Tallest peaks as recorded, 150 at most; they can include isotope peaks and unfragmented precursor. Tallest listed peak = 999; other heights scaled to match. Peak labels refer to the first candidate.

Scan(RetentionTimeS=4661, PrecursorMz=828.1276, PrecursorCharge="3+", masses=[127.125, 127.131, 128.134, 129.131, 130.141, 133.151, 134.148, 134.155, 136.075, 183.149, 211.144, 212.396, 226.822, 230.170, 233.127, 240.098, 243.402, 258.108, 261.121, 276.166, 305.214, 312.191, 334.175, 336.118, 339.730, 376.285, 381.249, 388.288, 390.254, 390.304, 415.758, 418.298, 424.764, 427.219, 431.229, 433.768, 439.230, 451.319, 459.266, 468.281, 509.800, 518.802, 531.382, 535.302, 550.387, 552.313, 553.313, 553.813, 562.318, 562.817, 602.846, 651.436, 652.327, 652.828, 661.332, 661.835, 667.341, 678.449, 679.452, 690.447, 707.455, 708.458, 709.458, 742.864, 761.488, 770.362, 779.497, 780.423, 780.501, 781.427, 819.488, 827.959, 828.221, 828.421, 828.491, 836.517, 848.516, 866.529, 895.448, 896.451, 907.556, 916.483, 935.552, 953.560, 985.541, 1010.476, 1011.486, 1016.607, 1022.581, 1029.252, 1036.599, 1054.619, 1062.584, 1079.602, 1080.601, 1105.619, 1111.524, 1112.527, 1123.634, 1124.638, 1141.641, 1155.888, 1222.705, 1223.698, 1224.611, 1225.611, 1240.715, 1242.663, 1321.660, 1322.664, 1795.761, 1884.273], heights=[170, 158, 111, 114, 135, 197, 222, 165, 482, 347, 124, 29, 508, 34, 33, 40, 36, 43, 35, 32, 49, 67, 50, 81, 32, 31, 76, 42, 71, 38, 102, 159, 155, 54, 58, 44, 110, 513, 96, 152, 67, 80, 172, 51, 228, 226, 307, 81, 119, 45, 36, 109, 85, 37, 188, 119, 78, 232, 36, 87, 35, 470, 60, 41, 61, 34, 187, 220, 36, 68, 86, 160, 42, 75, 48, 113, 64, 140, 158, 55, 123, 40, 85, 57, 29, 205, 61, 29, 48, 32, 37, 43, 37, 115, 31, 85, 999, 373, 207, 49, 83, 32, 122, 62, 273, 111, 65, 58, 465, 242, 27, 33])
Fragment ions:
451.319 → y1
550.387 → y2
651.436 → y3
708.458 → y4
836.517 → y5
907.556 → y6
1022.581 → y7
1079.602 → y8
1242.663 → y9
418.298 → b1
531.382 → b2
678.449 → b3
779.497 → b4
866.529 → b5
953.560 → b6
1054.619 → b7
1141.641 → b8
1240.715 → b9
690.447 → y4-H2O
819.488 → y5-NH3
761.488 → b4-H2O
848.516 → b5-H2O
935.552 → b6-H2O
1036.599 → b7-H2O
1123.634 → b8-H2O
1222.705 → b9-H2O
390.304 → a1
336.118 → internal-YGD
136.075 → imm Y
305.214 → whole tag
127.125 → reporter
127.131 → reporter
128.134 → reporter
129.131 → reporter
130.141 → reporter
133.151 → reporter
134.148 → reporter
134.155 → reporter
679.452 → b3+i
709.458 → y4+i
780.501 → b4+i
1080.601 → y8+i
1124.638 → b8-H2O+i
1223.698 → b9-H2O+i
Sequence: [TMTpro]-IIFTSSTSVYGDAQGTVK[TMTpro]
Conf.: 0.99
Other possibilities: -
PTMs: a TMTpro tag on the N-terminus and a TMTpro tag on K18; Theoretical neutral mass: 2481.3612 Da; Precursor mass error: -0.1 ppm

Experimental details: Protein digestion was performed with trypsin. Data acquired on Orbitrap Fusion Lumos.